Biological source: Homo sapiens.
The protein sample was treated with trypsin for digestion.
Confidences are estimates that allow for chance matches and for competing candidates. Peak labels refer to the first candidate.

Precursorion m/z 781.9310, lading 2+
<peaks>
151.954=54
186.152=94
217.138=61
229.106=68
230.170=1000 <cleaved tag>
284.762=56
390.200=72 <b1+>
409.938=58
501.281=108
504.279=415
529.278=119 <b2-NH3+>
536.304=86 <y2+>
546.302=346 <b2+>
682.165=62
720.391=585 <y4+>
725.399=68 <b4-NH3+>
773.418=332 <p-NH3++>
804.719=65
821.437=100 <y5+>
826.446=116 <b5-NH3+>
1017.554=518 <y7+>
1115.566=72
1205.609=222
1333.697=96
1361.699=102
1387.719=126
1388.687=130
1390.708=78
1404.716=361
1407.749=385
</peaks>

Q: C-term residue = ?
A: Lysine, i.e. K.

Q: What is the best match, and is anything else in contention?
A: [+229.1629]-C[+57.0215]RPVTPSC[+57.0215]K[+229.1629], almost certain, 98%

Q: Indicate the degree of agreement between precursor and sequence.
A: From the calculated m/z, 781.9310, an error of 0.0 ppm follows.

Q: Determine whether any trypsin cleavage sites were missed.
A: There are none.